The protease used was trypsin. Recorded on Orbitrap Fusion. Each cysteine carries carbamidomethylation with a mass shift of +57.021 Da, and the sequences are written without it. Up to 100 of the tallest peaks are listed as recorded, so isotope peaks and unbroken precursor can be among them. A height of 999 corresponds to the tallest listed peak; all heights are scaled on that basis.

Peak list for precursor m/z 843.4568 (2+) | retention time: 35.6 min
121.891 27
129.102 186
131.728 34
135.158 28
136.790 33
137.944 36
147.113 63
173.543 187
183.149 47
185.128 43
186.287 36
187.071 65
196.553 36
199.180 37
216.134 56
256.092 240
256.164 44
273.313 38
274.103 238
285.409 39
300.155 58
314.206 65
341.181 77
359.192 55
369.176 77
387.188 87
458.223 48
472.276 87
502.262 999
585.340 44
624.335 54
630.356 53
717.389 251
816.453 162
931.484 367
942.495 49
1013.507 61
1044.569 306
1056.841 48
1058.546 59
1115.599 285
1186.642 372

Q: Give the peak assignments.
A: 147.113 y1, 502.262 y5, 630.356 y6, 717.389 y7, 816.453 y8, 931.484 y9, 1044.569 y10, 1115.599 y11, 1186.642 y12, 187.071 b2, 274.103 b3, 387.188 b4, 129.102 y1-H2O, 216.134 y2-H2O, 256.092 b3-H2O, 369.176 b4-H2O, 624.335 b7-H2O, 359.192 a4, 185.128 internal LA, 256.164 internal LAA, 300.155 internal AID, 314.206 internal SLL

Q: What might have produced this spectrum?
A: GESLLAAIDVSKPGNSK (prob. 99%)

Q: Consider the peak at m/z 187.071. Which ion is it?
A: That peak, m/z 187.071, is b2: the first 2 residues (GE), charge 1+.